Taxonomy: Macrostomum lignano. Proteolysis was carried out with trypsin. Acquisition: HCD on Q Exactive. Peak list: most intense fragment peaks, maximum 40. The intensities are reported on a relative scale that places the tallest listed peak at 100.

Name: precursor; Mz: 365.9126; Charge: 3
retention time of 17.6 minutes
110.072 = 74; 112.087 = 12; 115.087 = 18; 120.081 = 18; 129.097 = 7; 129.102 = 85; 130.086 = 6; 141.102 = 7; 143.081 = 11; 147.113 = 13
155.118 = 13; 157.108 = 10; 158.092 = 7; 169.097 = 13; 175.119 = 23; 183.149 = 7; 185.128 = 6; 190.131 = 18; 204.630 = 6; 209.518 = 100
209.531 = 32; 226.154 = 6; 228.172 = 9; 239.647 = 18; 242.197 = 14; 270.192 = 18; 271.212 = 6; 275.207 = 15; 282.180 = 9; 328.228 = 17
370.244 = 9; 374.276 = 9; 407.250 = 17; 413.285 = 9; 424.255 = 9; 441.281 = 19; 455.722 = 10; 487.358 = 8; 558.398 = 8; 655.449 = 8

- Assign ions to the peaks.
  129.10 y(1)-H2O+ | 441.28 b(5)+ | 328.23 y(6)++ | 275.21 y(2)+ | 147.11 y(1)+ | 374.28 y(3)+ | 282.18 b(3)-NH3+ | 370.24 b(4)+ | 413.29 a(5)+ | 228.17 b(2)+ | 424.26 b(5)-NH3+ | 487.36 y(4)+ | 558.40 y(5)+ | 655.45 y(6)+ | 141.10 b(3)-H2O++ | 130.09 y(1)-NH3+ | 271.21 a(3)+

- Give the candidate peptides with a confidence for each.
  KVAAAPAIVKK
Conf.: confident, 99%

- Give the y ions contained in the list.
  y1, y2, y3, y4, y5 and y6.

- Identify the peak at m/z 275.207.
  The peak at m/z 275.207 belongs to y(2)+, i.e. the last 2 residues (KK), charge 1+.